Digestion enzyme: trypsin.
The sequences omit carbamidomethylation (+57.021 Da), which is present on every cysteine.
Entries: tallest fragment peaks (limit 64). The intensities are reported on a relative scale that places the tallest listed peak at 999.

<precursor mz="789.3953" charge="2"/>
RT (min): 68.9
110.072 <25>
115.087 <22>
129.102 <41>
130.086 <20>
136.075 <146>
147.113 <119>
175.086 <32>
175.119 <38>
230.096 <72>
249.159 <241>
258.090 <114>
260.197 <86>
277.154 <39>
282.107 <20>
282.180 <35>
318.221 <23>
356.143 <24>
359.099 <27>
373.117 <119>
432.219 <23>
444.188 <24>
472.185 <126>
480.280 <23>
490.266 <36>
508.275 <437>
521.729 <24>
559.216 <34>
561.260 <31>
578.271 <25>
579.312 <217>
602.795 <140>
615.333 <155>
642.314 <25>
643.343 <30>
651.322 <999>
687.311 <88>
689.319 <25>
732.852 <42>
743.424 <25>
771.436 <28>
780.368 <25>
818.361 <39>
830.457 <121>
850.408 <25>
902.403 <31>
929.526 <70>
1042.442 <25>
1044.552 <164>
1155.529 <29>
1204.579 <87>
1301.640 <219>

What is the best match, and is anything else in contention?
LYPCDVSKPEEIK, confident, 99%

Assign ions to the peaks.
129.102 y(1)-H2O, 130.086 y(1)-NH3, 136.075 imm Y, 147.113 y(1), 230.096 internal-PC-CO, 249.159 a(2), 258.090 internal-PC, 260.197 y(2), 277.154 b(2), 356.143 internal-PEE, 373.117 internal-PCD, 472.185 internal-PCDV, 559.216 internal-PCDVS, 602.795 y(10)(2+), 615.333 y(5), 642.314 y(11)-H2O(2+), 651.322 y(11)(2+), 687.311 internal-PCDVSK, 732.852 y(12)(2+), 743.424 y(6), 830.457 y(7), 929.526 y(8), 1044.552 y(9), 1204.579 y(10), 1301.640 y(11)

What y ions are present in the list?
y1, y2, y5, y6, y7, y8, y9, y10, y11 and y12.